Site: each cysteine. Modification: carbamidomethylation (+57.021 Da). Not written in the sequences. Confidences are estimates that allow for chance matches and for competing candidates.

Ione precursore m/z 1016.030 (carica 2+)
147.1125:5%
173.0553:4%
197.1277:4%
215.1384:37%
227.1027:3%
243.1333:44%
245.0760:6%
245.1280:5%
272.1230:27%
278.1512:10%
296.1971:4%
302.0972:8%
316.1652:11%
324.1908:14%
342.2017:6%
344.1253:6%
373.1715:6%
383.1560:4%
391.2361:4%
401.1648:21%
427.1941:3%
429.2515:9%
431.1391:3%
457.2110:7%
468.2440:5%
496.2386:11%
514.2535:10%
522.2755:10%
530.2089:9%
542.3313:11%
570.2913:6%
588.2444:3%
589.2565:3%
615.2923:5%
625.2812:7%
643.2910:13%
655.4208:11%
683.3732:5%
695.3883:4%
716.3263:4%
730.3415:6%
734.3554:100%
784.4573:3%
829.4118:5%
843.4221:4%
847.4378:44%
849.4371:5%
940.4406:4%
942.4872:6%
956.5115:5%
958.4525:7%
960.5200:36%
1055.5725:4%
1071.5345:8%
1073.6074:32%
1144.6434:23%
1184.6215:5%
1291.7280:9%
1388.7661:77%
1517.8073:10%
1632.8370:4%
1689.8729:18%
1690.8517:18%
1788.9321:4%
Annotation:
mz,ion
147.1125,y1 +K
278.1512,y2 +M
391.2361,y3 +I
522.2755,y4 +M
734.3554,y6 +PD
847.4378,y7 +L
960.5200,y8 +L
1073.6074,y9 +L
1144.6434,y10 +A
1388.7661,y12 +PF
1517.8073,y13 +E
1632.8370,y14 +D
1689.8729,y15 +G
1788.9321,y16 +V
243.1333,b2 +EI
342.2017,b3 +V
514.2535,b5 +GD
643.2910,b6 +E
958.4525,b9 +PFA
1071.5345,b10 +L
1184.6215,b11 +L
324.1908,b3-H2O
496.2386,b5-H2O
625.2812,b6-H2O
940.4406,b9-H2O
215.1384,a2
173.0553,internal GD
227.1027,internal EP
245.0760,internal DE
245.1280,internal PF
272.1230,internal VGD
302.0972,internal GDE
316.1652,internal PFA
344.1253,internal PDM
401.1648,internal VGDE
429.2515,internal PFAL
457.2110,internal LPDM
542.3313,internal PFALL
655.4208,internal PFALLL
Call: EIVGDEPFALLLPDMIMK, probability 0.99
Mods: none
Share of listed intensity explained: 83%

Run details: The enzyme used for digestion was trypsin. Acquisition: HCD on Orbitrap Exploris 480.